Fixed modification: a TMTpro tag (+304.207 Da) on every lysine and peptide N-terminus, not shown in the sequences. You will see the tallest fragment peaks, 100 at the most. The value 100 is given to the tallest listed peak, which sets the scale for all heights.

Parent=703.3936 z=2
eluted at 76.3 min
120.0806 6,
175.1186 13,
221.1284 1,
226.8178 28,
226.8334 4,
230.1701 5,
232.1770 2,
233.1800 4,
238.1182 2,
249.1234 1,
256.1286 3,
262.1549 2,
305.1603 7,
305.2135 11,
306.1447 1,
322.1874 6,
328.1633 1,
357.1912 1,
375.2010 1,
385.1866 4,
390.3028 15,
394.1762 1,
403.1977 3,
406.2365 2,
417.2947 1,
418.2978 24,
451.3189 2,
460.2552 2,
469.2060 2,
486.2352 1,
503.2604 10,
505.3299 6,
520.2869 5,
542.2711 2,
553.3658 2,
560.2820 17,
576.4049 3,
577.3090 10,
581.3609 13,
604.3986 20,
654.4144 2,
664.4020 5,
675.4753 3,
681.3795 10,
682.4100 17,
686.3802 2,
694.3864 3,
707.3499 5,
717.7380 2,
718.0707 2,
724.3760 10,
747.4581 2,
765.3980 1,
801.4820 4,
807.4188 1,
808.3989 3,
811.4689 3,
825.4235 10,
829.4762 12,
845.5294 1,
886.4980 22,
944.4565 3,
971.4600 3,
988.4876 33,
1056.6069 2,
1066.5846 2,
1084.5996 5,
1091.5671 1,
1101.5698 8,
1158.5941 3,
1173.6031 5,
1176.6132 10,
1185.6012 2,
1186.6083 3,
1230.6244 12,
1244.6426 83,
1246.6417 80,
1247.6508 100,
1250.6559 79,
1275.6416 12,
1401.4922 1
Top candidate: IYTFGPTFR, probability 0.99
Calculated monoisotopic mass: 1404.7726 Da
Explained intensity: 36%
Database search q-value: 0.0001
Protein: Asparagine--tRNA ligase (asnS, Q6MP15)
Residues: 274-282
Species: Bdellovibrio bacteriovorus
Peak annotations: 988.49: y8, 418.30: b1, 886.50: b5, 682.41: b3, 560.28: y5-NH3, 390.30: a1, 175.12: y1, 581.36: b2, 829.48: b4, 305.21: tag ion, 503.26: y4-NH3, 825.42: y7, 724.38: y6, 577.31: y5, 305.16: y2-NH3, 120.08: F immonium, 322.19: y2, 520.29: y4, 707.35: y6-NH3, 1084.60: b7, 664.40: b3-H2O, 801.48: a4, 694.39: precursor-H2O 2+, 808.40: y7-NH3, 256.13: int GPT, 811.47: b4-H2O, 971.46: y8-NH3, 403.20: int TFGP, 238.12: int GPT-H2O, 1066.58: b7-H2O, 1056.61: a7, 654.41: a3, 553.37: a2, 469.21: int YTFG, 306.14: int TFG, 807.42: y7-H2O, 486.24: y8-NH3 2+

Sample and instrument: Enzyme: trypsin. MS/MS acquired on Orbitrap Fusion Lumos.